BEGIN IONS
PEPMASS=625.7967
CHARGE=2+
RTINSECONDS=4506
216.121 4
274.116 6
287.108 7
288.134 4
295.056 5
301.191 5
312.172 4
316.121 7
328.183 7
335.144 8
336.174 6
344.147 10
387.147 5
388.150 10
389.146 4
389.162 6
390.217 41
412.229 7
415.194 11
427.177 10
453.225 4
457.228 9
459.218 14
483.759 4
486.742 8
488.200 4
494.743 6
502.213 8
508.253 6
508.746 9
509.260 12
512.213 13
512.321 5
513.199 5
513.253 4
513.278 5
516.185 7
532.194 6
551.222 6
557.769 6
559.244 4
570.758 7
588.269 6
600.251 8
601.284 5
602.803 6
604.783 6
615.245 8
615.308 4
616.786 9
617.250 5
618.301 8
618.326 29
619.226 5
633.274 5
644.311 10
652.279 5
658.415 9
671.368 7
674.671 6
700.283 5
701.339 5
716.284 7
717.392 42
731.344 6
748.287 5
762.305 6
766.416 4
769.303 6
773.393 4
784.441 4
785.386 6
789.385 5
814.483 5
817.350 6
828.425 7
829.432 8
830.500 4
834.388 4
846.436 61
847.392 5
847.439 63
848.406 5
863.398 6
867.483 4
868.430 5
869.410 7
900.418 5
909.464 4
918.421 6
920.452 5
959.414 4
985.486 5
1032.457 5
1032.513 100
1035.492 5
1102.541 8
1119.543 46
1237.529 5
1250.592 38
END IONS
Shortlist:
1) MSWEVDIWGK - confident
Modifications: none | Chemical formula: C58H83N13O16S | Calculated mass: 1249.5801 Da | Matched intensity: 50% | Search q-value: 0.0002 | Observed mass: 1249.579 Da
Ions assigned: {"1032.513": "y8", "847.439": "y7 M+1", "846.436": "y7", "1119.543": "y9", "717.392": "y6", "390.217": "y3", "1250.592": "precursor", "618.326": "y5", "415.194": "int WEV", "344.147": "int EVD", "457.228": "int EVDI", "616.786": "precursor-H2O^2", "516.185": "b4-H2O", "828.425": "y7-H2O", "508.253": "y8-NH3^2", "387.147": "b3-H2O", "633.274": "b5", "748.287": "b6"}

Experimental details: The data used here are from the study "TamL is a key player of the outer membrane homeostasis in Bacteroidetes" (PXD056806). Organism(s): Flavobacterium johnsoniae. Sample details: medium: CYE medium. Peptides were produced with trypsin as the protease. Source instrument: timsTOF Pro.